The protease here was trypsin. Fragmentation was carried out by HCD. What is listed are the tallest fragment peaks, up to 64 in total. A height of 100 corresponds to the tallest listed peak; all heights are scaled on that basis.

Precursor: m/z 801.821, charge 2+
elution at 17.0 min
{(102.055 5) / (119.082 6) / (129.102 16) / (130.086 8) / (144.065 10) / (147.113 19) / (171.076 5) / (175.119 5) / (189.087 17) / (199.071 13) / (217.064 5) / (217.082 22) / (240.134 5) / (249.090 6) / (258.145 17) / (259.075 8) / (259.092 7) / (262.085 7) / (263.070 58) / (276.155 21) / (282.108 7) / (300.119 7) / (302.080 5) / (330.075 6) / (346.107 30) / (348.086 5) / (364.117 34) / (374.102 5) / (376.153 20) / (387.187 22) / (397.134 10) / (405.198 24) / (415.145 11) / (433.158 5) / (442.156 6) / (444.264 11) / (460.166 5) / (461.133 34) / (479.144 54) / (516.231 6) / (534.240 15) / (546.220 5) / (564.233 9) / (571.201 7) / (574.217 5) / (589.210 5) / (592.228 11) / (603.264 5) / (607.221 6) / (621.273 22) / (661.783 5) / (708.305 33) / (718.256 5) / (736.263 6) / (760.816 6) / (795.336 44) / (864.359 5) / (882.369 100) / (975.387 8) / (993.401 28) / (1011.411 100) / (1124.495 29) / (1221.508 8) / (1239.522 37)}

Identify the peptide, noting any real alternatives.
1) DTM[Oxidation]DLESSSSEEEK 0.99

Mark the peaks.
  102.055 Imm-E
  129.102 y1-H2O
  130.086 y1-NH3
  147.113 y1
  189.087 a2
  199.071 b2-H2O
  217.082 b2
  249.090 int. TM[Oxidation]
  258.145 y2-H2O
  259.092 int. EE
  263.070 int. M[Oxidation]D
  276.155 y2
  300.119 b3-CH4SO
  346.107 b3-H2O
  364.117 b3
  376.153 int. M[Oxidation]DL
  387.187 y3-H2O
  405.198 y3
  415.145 b4-CH4SO
  433.158 int. SSEE
  461.133 b4-H2O
  479.144 b4
  516.231 y4-H2O
  534.240 y4
  564.233 a5
  574.217 b5-H2O
  592.228 b5
  603.264 y5-H2O
  621.273 y5
  708.305 y6
  795.336 y7
  864.359 y8-H2O
  882.369 y8
  993.401 y9-H2O
  1011.411 y9
  1124.495 y10
  1221.508 y11-H2O
  1239.522 y11

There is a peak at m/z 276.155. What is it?
The signal at m/z 276.155 is annotated y2: the last 2 residues (EK), charge 1+.

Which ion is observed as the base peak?
The ion observed at m/z 882.369 is y8. It represents the last 8 residues (SSSSEEEK), charge 1+.

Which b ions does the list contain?
b2, b3, b4 and b5.